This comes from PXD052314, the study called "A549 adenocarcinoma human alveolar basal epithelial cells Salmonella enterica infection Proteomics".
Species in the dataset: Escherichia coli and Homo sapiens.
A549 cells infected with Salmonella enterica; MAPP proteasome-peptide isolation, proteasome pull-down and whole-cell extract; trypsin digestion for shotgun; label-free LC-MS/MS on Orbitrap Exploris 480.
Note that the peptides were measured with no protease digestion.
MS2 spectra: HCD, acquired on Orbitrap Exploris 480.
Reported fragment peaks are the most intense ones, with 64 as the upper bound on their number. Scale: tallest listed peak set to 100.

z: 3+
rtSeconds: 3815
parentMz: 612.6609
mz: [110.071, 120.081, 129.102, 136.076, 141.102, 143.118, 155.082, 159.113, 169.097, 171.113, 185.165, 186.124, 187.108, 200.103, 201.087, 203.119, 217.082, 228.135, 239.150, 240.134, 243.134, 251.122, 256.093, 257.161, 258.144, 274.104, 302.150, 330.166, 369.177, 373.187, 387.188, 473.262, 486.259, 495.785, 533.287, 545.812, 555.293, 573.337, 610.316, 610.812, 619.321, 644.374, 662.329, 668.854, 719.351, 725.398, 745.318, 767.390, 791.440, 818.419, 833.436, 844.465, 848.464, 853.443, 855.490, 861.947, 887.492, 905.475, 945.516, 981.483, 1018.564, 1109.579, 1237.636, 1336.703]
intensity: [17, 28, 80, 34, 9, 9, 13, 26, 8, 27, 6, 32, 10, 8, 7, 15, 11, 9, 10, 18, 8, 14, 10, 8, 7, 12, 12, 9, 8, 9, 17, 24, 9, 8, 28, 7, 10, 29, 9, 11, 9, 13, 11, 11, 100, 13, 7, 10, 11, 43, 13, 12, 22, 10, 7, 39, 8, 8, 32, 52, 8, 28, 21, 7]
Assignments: y3^2 +RMV (203.119), y5 +GA (533.287), y6 +E (662.329), y7 +G (719.351), y8 +V (818.419), y9 +Y (981.483), y10 +K (1109.579), y10^2 (555.293), y11 +Q (1237.636), y11^2 (619.321), y12 +V (1336.703), y12^2 (668.854), y13^2 +L (725.398), y15^2 +SE (833.436), y16^2 +G (861.947), b2 +IG (171.113), b3 +S (258.144), b4 +E (387.188), b8 (855.490), b9 +Y (1018.564), y11-H2O^2 (610.316), y11-NH3^2 (610.812), b3-H2O (240.134), b4-H2O (369.177), a2 (143.118), int(SE) (217.082), int(VQ) (228.135), int(EL) (243.134), int(GSE-H2O) (256.093), int(QK) (257.161), int(GSE) (274.104), int(SEL) (330.166), immonium Y (136.076)
Suggested sequence: IGSELVQKYVGEGARMV (confidence 99%)
Elemental formula: C80H134N22O25S; Theoretical neutral mass: 1834.9611 Da; Matched intensity: 56%; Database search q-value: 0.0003; Organism: Homo sapiens; Neutral mass: 1834.961 Da; Residues the ladder does not order: G13-A14, R15-V17